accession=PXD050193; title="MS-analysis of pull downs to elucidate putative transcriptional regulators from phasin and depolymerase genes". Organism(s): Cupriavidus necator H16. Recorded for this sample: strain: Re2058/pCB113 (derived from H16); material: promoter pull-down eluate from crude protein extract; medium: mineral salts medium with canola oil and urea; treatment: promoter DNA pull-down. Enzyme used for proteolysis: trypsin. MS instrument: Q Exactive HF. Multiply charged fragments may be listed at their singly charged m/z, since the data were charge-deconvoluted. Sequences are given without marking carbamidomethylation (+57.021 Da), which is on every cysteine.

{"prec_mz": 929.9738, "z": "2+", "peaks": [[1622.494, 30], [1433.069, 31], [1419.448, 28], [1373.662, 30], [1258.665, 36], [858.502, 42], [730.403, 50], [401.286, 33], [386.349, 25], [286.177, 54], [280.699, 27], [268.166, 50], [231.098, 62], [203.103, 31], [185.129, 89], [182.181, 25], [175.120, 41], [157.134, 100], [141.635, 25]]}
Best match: ALTEADGDLDKAEELLR
Confidence: fairly confident, 90%
Mods: none; Formula: C78H131N21O31; Explained intensity: 73%; Cleavages seen: 7 of 16; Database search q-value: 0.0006; Protein match: Elongation factor Ts (tsf, Q0KA17); Protein's organism: Cupriavidus necator; Order not fixed by the main ion series: A1-L2, E4-D6, G7-D10, A12-E14
Peak identities:
157.13 → a2
185.13 → b2
231.10 → int TE
286.18 → b3
730.40 → y6
268.17 → b3-H2O
858.50 → y7
175.12 → y1
1258.67 → y11
401.29 → y3
203.10 → int TE-CO